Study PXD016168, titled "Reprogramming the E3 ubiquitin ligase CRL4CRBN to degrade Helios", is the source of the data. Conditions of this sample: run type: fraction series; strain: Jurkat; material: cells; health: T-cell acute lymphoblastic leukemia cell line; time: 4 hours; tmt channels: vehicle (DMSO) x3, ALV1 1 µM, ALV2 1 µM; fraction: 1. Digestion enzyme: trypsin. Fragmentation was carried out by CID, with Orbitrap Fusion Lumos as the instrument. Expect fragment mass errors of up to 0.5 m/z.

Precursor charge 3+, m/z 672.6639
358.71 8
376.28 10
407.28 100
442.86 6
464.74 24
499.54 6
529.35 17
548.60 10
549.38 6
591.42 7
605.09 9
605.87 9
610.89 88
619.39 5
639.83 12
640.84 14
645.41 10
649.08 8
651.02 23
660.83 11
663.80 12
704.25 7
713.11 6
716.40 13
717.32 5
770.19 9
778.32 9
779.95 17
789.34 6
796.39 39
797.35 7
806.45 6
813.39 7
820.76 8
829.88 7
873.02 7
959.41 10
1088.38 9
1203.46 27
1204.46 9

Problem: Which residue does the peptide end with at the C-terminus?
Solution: The residue is lysine (K).

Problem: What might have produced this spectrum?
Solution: EAAGEGPALYEDPPDQK[TMT6plex] (99%)

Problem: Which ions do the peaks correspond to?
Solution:
407.28,y5++
610.89,y8++
796.39,b9+
1203.46,b12+
464.74,y6++
651.02,b13++
779.95,y12++
529.35,y7++
716.40,y4+
959.41,b10+
376.28,y1+
778.32,b9-H2O+
1088.38,b11+
1204.46,b12+ isotope
358.71,y4++
820.76,b16++
813.39,y5+
873.02,y14++
797.35,b9+ isotope
619.39,y3+
717.32,y4+ isotope

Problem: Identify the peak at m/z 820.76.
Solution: m/z 820.76 is due to b16++, that is, the first 16 residues (EAAGEGPALYEDPPDQ), charge 2+.